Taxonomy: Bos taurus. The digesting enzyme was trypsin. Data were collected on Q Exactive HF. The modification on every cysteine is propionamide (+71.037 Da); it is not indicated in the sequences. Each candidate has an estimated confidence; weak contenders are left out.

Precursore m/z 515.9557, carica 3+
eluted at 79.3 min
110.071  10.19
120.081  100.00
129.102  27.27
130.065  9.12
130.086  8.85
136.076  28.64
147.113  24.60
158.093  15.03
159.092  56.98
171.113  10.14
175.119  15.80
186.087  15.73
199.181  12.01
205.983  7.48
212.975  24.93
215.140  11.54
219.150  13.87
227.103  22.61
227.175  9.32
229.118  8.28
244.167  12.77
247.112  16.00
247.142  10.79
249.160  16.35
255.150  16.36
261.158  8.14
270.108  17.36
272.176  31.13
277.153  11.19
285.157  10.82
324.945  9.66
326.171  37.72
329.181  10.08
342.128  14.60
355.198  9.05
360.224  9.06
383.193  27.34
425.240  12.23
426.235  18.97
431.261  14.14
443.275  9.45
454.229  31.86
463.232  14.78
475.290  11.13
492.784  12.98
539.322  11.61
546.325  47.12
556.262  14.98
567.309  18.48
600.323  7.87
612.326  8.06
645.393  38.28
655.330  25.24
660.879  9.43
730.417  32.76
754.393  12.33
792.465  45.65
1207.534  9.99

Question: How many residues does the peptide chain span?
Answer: Residues: 14.

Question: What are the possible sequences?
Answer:
#1 ITDPEVVFVANLTK | confident, 99%

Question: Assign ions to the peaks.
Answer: 120.081 = imm(F), 546.325 = y5, 792.465 = y7, 645.393 = y6, 326.171 = int PEV, 129.102 = y1-H2O, 655.330 = b6, 147.113 = y1, 556.262 = b5, 342.128 = int DPE, 754.393 = b7, 425.240 = int PEVV, 215.140 = b2, 475.290 = y4, 285.157 = int VAN, 329.181 = int NLT, 130.086 = y1-NH3

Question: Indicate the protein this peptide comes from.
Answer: Vacuolar protein sorting 13 homolog C (VPS13C, E1BPX1), residues 2107 to 2120.

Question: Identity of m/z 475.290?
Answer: Identity of m/z 475.290: y4 - the last 4 residues (NLTK), charge 1+.

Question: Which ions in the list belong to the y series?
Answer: y1, y4, y5, y6 and y7.

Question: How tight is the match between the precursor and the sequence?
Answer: +0.2 ppm, based on a calculated m/z of 515.9556.